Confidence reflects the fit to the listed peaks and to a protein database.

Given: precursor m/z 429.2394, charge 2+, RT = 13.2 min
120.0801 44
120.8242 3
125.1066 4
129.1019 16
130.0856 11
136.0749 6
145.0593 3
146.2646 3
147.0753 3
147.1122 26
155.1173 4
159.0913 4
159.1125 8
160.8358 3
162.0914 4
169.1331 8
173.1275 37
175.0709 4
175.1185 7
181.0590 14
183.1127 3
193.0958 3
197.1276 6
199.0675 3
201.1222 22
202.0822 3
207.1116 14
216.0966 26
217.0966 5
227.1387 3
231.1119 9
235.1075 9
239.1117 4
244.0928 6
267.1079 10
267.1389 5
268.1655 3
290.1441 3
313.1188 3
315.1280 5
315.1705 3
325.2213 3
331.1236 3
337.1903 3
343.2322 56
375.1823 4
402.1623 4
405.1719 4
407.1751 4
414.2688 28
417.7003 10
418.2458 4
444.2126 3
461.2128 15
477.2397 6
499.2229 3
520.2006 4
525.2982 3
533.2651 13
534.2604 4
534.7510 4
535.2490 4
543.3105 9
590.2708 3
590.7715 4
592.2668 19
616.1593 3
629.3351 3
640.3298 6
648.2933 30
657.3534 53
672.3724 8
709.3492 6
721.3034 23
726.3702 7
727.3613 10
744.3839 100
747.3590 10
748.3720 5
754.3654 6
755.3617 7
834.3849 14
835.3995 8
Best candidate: LSNEAPVK
Chance of being right: 0.99
Next best: none found
Mods: none; Calculated monoisotopic mass: 856.4654 Da; Precursor error: -1.4 ppm; Cleavages seen: 6 of 7; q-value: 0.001; Residues the ladder does not order: P6-V7
Fragment assignments: 147.1122: y1 | 343.2322: y3 | 414.2688: y4 | 543.3105: y5 | 657.3534: y6 | 744.3839: y7 | 201.1222: b2 | 129.1019: y1-H2O | 130.0856: y1-NH3 | 325.2213: y3-H2O | 525.2982: y5-H2O | 640.3298: y6-NH3 | 726.3702: y7-H2O | 727.3613: y7-NH3 | 183.1127: b2-H2O | 173.1275: a2 | 169.1331: int(PV-CO) | 197.1276: int(PV) | 202.0822: int(SN) | 216.0966: int(NE-CO) | 244.0928: int(NE) | 268.1655: int(APV) | 315.1280: int(NEA) | 331.1236: int(SNE) | 402.1623: int(SNEA)

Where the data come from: The origin of the sample is Caenorhabditis elegans. Recorded for this sample: material: embryos; treatment: heat stress (26 °C); extract: GFP-Trap immunoprecipitation. Proteolytic enzyme: trypsin. Instrument and fragmentation method: Orbitrap Exploris 480, HCD.